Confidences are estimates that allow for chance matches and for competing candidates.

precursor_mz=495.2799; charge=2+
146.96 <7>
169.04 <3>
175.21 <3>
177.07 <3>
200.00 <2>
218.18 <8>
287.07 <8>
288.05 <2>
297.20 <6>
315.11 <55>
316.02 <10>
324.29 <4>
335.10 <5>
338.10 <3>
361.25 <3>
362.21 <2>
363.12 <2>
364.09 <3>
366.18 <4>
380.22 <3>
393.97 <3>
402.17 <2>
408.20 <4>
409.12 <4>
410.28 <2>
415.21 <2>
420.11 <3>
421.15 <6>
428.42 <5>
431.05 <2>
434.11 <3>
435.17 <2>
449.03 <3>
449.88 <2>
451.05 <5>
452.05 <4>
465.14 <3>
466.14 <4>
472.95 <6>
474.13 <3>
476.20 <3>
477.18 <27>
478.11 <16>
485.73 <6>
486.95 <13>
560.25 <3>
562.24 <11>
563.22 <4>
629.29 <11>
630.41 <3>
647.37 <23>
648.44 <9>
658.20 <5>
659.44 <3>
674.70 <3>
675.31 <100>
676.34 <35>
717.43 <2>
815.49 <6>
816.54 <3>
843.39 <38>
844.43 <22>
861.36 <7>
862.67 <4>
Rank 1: [+57.0215]-FRSNLPAK (75%); none of these (25%)
Fragment annotation:
177.07 → a1
218.18 → y2
297.20 → y3-H2O
315.11 → y3
361.25 → b2
420.11 → a3
562.24 → b4
563.22 → b4 M+1
629.29 → y6
630.41 → y6 M+1
647.37 → a5
658.20 → b5-NH3
675.31 → b5
676.34 → b5 M+1
843.39 → b7
844.43 → b7 M+1

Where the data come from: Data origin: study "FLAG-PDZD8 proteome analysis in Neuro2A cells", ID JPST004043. Sample from Mus musculus. The study identifies proteins that bind PDZD8 in mouse Neuro2A cells. FLAG-PDZD8 complexes were purified with anti-FLAG antibody from cells stably expressing FLAG-PDZD8 or a control vector, and peptides found in the control were subtracted from those in the FLAG-PDZD8 pull-down. Cleavage enzyme: trypsin. Which instrument? LTQ Orbitrap. Expect fragment mass errors of up to 0.5 m/z.